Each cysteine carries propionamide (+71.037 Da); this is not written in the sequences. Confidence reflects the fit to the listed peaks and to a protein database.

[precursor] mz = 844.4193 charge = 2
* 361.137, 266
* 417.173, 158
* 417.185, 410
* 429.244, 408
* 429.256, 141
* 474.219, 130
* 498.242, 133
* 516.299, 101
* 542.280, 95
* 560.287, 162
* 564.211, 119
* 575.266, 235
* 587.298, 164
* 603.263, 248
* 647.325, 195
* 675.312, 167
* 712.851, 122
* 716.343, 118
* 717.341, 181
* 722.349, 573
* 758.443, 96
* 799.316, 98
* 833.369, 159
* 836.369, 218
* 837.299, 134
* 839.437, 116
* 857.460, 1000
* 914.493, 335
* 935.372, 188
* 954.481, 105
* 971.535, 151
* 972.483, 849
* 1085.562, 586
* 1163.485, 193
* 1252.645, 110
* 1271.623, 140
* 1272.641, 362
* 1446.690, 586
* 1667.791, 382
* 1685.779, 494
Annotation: y4 at 429.244, y5 at 560.287, y6 at 647.325, y8 at 857.460, y9 at 972.483, y10 at 1085.562, y11 at 1271.623, b3 at 417.185, b4 at 603.263, b5 at 716.343, y8-H2O at 839.437, y9-H2O at 954.481, a4 at 575.266, int(CWI) at 474.219
Best hit: LECWIDPLSMGPQK
Chance of being right: 99%
PTMs: only the fixed ones | Calculated mass: 1686.8109 Da | Precursor error: +7.8 ppm | Bond coverage: 7 of 13 | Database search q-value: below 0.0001 | From protein: Regulatory-associated protein of mTOR (RPTOR, Q8N122) | Protein positions: 84-97 | Order not shown by the fragments: L1-C3, P7-L8, G11-K14

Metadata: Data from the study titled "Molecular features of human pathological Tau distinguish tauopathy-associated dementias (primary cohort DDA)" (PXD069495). Species: Homo sapiens. Sample conditions: material: cerebral cortex; clinical group: Alzheimer disease; extract: sarkosyl-insoluble fraction. Digestion enzyme: trypsin. Tandem mass spectra were obtained on timsTOF Pro.